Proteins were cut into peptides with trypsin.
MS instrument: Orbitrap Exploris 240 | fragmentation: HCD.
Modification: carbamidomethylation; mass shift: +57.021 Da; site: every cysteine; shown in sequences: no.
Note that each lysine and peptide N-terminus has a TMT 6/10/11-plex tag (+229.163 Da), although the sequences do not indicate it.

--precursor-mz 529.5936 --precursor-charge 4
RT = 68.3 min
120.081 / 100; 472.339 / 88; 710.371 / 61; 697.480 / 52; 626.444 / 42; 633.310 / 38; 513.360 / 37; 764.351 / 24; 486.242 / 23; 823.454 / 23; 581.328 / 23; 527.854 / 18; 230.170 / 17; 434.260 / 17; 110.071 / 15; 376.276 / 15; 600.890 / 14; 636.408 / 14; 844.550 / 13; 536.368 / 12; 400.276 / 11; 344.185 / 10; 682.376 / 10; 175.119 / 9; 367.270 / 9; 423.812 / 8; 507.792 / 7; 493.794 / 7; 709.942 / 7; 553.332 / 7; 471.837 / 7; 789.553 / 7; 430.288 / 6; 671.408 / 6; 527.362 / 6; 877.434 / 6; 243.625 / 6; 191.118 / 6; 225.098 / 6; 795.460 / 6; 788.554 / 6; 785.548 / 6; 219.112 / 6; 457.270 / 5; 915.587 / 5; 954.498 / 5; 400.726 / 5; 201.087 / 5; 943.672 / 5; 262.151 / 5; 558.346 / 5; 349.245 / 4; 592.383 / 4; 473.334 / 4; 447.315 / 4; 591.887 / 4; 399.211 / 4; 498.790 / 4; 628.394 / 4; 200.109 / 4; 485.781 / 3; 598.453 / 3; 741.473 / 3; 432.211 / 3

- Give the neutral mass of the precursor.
  M = (m/z − 1.00728) × 4 = 2114.345 Da.

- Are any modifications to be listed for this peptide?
  No, none to report.

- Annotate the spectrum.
  376.276 is y(1) +K; 367.270 is y(2)++ +K; 423.812 is y(3)++ +I; 943.672 is y(4) +P; 472.339 is y(4)++; 536.368 is y(5)++ +Q; 600.890 is y(6)++ +E; 636.408 is y(7)++ +A; 709.942 is y(8)++ +F; 400.276 is b(2) +GL; 513.360 is b(3) +L; 626.444 is b(4) +L; 697.480 is b(5) +A; 844.550 is b(6) +F; 915.587 is b(7) +A; 527.854 is y(5)-NH3++; 591.887 is y(6)-H2O++; 598.453 is a(4); 191.118 is internal AF-CO; 201.087 is internal AE; 219.112 is internal AF; 120.081 is immonium F; 230.170 is tag ion; 592.383 is y(6)-H2O++ isotope

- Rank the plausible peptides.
  GLLLAFAEQPIKK
Probability correct: 0.99

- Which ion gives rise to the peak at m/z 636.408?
  That peak, m/z 636.408, is y(7)++: the last 7 residues (AEQPIKK), charge 2+.